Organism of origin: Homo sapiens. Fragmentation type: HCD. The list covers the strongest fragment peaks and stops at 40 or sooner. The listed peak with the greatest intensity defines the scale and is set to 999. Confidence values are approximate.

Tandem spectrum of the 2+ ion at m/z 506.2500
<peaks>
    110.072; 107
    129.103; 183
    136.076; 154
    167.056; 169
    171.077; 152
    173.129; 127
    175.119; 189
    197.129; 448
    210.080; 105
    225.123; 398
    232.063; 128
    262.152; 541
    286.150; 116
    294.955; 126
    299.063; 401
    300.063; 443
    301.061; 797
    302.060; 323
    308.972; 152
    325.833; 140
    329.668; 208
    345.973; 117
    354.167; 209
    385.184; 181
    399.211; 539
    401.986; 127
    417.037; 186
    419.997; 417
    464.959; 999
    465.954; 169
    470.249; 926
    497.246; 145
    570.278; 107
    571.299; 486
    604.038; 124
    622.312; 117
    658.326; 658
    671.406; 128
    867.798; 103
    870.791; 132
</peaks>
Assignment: [Gln->pyro-Glu]-QLESTAHSR
ID confidence: almost certain
Theoretical neutral mass: 1010.4781 Da
Precursor mass error: +7.2 ppm
Intensity explained: 46%
Bond coverage: 7 of 8
Protein: C-Jun-amino-terminal kinase-interacting protein 4 (SPAG9, O60271)
Protein's organism: Homo sapiens
Neutral mass: 1010.485 Da
What each peak is: 110.072 -> H immonium, 175.119 -> y1, 197.129 -> a2, 225.123 -> b2, 262.152 -> y2, 286.150 -> y5 2+, 329.668 -> y6 2+, 354.167 -> b3, 385.184 -> y7-H2O 2+, 399.211 -> y3, 470.249 -> y4, 497.246 -> p-H2O 2+, 571.299 -> y5, 658.326 -> y6